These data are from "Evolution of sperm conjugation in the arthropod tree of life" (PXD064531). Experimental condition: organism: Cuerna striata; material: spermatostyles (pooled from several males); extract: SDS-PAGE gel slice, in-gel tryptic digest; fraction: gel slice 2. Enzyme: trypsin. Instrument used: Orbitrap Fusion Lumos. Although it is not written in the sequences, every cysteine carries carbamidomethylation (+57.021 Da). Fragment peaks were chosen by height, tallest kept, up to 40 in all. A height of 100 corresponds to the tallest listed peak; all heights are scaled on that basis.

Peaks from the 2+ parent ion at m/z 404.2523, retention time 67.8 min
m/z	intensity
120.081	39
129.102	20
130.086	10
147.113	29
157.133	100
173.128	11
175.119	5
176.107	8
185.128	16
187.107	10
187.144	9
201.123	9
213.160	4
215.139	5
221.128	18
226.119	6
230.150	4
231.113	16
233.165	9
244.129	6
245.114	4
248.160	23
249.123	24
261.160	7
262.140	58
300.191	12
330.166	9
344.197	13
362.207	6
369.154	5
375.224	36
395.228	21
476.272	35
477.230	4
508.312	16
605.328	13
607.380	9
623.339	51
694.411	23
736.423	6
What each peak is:
ion	m/z
imm(F)	120.081
y1-18	129.102
y1-17	130.086
y1	147.113
a2	173.128
b2	201.123
y2-18	230.150
y2	248.160
b3	300.191
int. LFT-18	344.197
int. LFT	362.207
y3	395.228
y4	508.312
y5	607.380
y6	694.411
Best candidate: LSVLFTK
Conf.: 0.99
Also possible: -
Precursor mass error: -0.2 ppm
Share of listed intensity explained: 35%
Measured neutral mass: 806.490 Da
Order not fixed by the main ion series: none